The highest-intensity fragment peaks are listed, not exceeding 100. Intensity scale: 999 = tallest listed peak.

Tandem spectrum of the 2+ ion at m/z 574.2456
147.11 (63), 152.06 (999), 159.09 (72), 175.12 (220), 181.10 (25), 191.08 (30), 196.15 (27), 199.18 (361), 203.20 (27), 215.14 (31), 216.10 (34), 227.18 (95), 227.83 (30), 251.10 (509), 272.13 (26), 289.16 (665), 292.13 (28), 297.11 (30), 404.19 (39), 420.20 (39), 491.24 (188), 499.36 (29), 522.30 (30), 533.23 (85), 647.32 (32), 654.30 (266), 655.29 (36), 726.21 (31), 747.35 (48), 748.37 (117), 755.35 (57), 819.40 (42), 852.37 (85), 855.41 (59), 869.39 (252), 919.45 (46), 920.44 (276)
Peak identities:
175.12 → y1
251.10 → a2
420.20 → y3
491.24 → y4
654.30 → y5
755.35 → y6
852.37 → y7-NH3
869.39 → y7
Top hit: DYNTYANMR
Certainty: 0.98
Mass error: +0.2 ppm
Protein: NadR/Ttd14 AAA domain-containing protein (unc-132, O01619)
Location: 392-400
Protein's organism: Caenorhabditis elegans
Observed mass: 1146.477 Da
Order not fixed by the main ion series: D1-Y2, N7-M8

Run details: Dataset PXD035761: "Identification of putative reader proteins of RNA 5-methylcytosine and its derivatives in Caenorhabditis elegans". The sample is from Caenorhabditis elegans. Recorded for this sample: material: whole worm lysate, RNA bait pulldown; time: gravid adult; medium: NGM plates with E. coli HB101. Proteins were digested with trypsin. Instrument = Q Exactive. These are deconvoluted peaks, so an ion of higher charge, the precursor included, can appear at its 1+ m/z.